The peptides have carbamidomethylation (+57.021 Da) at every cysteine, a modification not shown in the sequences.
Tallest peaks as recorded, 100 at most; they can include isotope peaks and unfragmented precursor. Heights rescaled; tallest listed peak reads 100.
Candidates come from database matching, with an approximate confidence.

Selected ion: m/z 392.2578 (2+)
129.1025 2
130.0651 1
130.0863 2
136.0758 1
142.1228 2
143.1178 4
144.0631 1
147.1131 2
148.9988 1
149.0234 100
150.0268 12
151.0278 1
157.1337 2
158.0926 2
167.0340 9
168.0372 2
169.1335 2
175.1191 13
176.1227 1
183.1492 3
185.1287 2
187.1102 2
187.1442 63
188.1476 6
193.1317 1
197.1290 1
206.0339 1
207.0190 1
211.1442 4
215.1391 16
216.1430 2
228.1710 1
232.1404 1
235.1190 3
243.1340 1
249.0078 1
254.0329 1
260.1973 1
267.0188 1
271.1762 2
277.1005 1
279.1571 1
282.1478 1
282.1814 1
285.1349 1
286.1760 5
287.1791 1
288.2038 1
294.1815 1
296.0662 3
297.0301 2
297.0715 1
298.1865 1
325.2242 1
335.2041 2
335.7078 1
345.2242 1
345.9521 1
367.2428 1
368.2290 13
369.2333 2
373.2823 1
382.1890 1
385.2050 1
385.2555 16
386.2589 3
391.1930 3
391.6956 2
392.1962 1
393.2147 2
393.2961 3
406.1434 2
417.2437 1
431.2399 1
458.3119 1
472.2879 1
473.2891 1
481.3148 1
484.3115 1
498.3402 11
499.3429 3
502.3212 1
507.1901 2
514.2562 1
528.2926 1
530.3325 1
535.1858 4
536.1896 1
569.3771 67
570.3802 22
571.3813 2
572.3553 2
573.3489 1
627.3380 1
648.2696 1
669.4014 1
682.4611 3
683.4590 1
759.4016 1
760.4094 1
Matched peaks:
ion	m/z
y_1	175.1191
y_2	288.2038
y_3	385.2555
y_4	498.3402
y_5	569.3771
y_6	682.4611
b_2	215.1391
b_3	286.1760
y_1-NH3	158.0926
y_2-NH3	271.1762
y_3-H2O	367.2428
y_3-NH3	368.2290
y_4-NH3	481.3148
b_2-H2O	197.1290
a_2	187.1442
internal LA-CO	157.1337
internal LP-CO	183.1492
internal LA	185.1287
internal LP	211.1442
internal ALP	282.1814
y_1 M+1	176.1227
a_2 M+1	188.1476
b_2 M+1	216.1430
b_3 M+1	287.1791
y_3-NH3 M+1	369.2333
y_3 M+1	386.2589
y_4 M+1	499.3429
y_5 M+1	570.3802
y_5 M+2	571.3813
y_6 M+1	683.4590
Putative peptide: TLALPLR 99%
Modifications: none
Molecular formula: C36H66N10O9
Theoretical neutral mass: 782.5014 Da
Explained intensity: 57%
Bonds covered: 6 of 6
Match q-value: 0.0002
Species: Homo sapiens
Residues whose order the peaks leave open: none

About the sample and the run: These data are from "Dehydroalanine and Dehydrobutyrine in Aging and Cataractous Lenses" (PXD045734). organism=Homo sapiens. The study quantifies dehydroalanine and dehydrobutyrine modifications on human lens proteins as a function of donor age and age-related nuclear cataract. Lenses from donors of different age groups, with or without cataract, were dissected into regions and fractionated by solubility before label-free proteomics. Conditions of this sample: material: lens fiber cells; extract: urea-insoluble fraction. Proteins were digested with trypsin. Spectra from Q Exactive, fragmentation method HCD.